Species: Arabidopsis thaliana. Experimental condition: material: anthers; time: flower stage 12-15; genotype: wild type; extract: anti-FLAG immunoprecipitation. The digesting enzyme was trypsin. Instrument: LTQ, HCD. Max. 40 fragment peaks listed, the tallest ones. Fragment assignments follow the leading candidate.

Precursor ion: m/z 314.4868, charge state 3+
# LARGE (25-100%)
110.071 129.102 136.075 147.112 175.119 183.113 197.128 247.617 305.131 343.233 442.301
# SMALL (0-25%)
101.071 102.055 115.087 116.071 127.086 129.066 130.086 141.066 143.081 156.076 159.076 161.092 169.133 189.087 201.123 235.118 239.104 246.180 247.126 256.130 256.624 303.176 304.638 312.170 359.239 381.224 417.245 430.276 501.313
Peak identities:
147.11,y1 +K
381.22,y3 +PH
129.10,y1-H2O
130.09,y1-NH3
159.08,a2
102.06,imm. E
110.07,imm. H
136.08,imm. Y
ID: GENPYPHK 85%; alternatively other 15%
Modified residues: none; Chemical formula: C42H60N12O13; Monoisotopic mass: 940.4403 Da; Bond coverage: 2 of 7; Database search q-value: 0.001; Measured neutral mass: 940.439 Da; Order not fixed by the main ion series: G1-Y5, P6-H7